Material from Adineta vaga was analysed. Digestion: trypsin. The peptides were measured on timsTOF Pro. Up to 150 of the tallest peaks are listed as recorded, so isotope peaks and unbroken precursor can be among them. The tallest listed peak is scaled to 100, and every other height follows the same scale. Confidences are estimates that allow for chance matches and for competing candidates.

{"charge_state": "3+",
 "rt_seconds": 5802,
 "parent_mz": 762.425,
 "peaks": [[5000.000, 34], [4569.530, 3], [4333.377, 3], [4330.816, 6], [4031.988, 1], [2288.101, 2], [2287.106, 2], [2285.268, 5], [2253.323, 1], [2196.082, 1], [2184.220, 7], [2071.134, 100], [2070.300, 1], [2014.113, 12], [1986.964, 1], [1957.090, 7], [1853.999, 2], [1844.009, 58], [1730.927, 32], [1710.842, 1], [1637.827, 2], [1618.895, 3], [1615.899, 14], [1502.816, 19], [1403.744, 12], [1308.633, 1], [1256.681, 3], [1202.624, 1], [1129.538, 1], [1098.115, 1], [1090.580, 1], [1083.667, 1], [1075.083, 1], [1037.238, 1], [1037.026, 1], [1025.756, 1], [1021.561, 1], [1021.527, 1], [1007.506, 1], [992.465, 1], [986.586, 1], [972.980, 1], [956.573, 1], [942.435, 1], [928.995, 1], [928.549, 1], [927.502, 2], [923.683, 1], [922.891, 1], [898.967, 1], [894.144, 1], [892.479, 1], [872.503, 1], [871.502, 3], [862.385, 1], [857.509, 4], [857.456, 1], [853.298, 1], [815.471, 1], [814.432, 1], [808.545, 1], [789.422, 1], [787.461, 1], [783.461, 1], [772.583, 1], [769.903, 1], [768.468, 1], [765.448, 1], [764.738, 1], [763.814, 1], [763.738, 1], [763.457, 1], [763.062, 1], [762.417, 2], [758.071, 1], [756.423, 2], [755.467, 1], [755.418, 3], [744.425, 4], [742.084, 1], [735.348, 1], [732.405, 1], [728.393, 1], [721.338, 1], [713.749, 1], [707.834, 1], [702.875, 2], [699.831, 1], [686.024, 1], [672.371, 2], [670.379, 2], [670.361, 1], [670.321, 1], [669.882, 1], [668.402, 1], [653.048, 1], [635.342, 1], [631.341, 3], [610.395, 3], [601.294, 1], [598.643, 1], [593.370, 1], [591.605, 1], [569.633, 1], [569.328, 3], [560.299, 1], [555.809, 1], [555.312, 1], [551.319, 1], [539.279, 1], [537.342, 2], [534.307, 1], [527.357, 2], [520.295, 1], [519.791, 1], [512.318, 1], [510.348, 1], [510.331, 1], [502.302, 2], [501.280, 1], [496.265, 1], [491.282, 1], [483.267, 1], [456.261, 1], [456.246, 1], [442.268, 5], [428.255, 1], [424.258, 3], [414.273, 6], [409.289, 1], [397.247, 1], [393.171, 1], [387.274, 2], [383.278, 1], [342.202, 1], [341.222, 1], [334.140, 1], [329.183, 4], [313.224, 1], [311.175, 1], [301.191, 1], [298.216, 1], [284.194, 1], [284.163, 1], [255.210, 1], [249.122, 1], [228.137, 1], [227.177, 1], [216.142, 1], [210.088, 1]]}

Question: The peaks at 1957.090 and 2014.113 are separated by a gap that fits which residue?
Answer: The match is glycine (G): gap 57.023, residue mass 57.021.

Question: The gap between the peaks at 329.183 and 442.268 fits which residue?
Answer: The interval measures 113.085 and matches leucine or isoleucine (L/I), residue mass 113.084.

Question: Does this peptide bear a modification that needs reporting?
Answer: No, nothing to report.

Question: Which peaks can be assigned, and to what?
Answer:
- 387.274: y(3) +VIR
- 502.302: y(4) +D
- 631.341: y(5) +E
- 728.393: y(6) +P
- 491.282: y(8)^2 +PR
- 519.791: y(9)^2 +G
- 555.312: y(10)^2 +A
- 1256.681: y(11) +F
- 1403.744: y(12) +F
- 1502.816: y(13) +V
- 1615.899: y(14) +I
- 1730.927: y(15) +D
- 1844.009: y(16) +L
- 1957.090: y(17) +I
- 2014.113: y(18) +G
- 2071.134: y(19) +G
- 2184.220: y(20) +L
- 329.183: b(4)
- 442.268: b(5) +I
- 670.379: b(7) +LD
- 783.461: b(8) +I
- 857.456: y(15)-NH3^2
- 311.175: b(4)-H2O
- 424.258: b(5)-H2O
- 537.342: b(6)-H2O
- 765.448: b(8)-H2O
- 414.273: a(5)
- 755.467: a(8)
- 2285.268: p
- 227.177: int IL
- 341.222: int LGGI
- 342.202: int ILD

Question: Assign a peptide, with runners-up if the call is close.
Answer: TLGGILDIVFFAGPRPEDVIR (confidence 98%)

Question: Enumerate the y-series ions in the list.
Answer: y3, y4, y5, y6, y8, y9, y10, y11, y12, y13, y14, y15, y16, y17, y18, y19 and y20.

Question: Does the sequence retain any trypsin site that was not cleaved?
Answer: Count: 0.

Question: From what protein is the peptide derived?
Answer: Maltase (D4NWE4), residues 1235 to 1255 (other genes whose proteins hold it: 1).